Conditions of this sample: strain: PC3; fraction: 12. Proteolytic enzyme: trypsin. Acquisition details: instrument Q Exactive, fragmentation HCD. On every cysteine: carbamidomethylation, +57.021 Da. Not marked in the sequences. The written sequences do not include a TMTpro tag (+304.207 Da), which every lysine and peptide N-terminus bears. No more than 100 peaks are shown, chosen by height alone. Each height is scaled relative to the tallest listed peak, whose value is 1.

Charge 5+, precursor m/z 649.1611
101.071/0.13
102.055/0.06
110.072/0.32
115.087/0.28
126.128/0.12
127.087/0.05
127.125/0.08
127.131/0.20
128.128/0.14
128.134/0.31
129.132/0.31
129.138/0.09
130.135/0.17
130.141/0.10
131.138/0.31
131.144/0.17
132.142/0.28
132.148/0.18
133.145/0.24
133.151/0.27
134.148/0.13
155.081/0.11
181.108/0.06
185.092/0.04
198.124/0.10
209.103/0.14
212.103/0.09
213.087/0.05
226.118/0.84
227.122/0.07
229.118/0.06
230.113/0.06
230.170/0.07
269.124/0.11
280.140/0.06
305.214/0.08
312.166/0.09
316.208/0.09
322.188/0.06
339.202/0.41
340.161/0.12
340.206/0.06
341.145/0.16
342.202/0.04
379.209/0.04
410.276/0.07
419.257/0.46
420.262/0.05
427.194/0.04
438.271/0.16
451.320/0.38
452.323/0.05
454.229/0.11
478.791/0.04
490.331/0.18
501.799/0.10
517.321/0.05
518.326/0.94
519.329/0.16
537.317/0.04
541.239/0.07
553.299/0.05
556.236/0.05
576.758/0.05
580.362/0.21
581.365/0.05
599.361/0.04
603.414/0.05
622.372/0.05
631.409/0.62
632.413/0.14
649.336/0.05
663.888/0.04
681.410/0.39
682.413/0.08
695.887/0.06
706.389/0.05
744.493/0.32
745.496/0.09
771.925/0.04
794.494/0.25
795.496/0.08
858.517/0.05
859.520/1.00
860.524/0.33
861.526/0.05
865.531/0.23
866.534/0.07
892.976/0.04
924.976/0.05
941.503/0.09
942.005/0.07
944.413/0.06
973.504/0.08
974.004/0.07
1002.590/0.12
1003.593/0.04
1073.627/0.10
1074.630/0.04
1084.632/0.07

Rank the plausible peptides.
NVLLDPQLVPGGGASEM[Oxidation]AVAHALTEK (prob. 99%)

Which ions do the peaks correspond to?
mz,ion
101.071,Q immonium
102.055,E immonium
110.072,H immonium
126.128,reporter ion
127.087,int(PG-28)
127.125,reporter ion
127.131,reporter ion
128.128,reporter ion
128.134,reporter ion
129.132,reporter ion
129.138,reporter ion
130.135,reporter ion
130.141,reporter ion
131.138,reporter ion
131.144,reporter ion
132.142,reporter ion
132.148,reporter ion
133.145,reporter ion
133.151,reporter ion
134.148,reporter ion
155.081,int(PG)
181.108,int(AH-28)
185.092,int(DP-28)
198.124,int(PQ-28)
209.103,int(AH)
212.103,int(PGG)
213.087,int(DP)
226.118,int(PQ)
227.122,int(PQ) M+1
229.118,int(LD)
269.124,int(PGGG)
280.140,int(AHA)
305.214,tag ion
322.188,int(HAL)
339.202,int(PQL)
340.161,int(PGGGA)
340.206,int(PQL) M+1
341.145,int(DPQ)
342.202,int(LLD)
379.209,int(AVAH)
419.257,b1
420.262,b1 M+1
427.194,int(PGGGAS)
438.271,int(PQLV)
451.320,y1
452.323,y1 M+1
454.229,int(LDPQ)
490.331,a2
501.799,y6(2+)
518.326,b2
519.329,b2 M+1
537.317,y7(2+)
580.362,y2
581.365,y2 M+1
603.414,a3
622.372,y9(2+)
631.409,b3
632.413,b3 M+1
663.888,y10-64(2+)
681.410,y3
682.413,y3 M+1
695.887,y10(2+)
744.493,b4
745.496,b4 M+1
794.494,y4
795.496,y4 M+1
859.520,b5
860.524,b5 M+1
861.526,b5 M+2
865.531,y5
866.534,y5 M+1
892.976,y16-64(2+)
924.976,y16(2+)
941.503,y17-64(2+)
942.005,y17-64(2+) M+1
973.504,y17(2+)
974.004,y17(2+) M+1
1002.590,y6
1003.593,y6 M+1
1073.627,y7
1074.630,y7 M+1
1084.632,b7

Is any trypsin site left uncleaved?
None present.

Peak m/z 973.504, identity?
The signal at m/z 973.504 corresponds to y17(2+), namely the last 17 residues (PGGGASEMAVAHALTEK), charge 2+.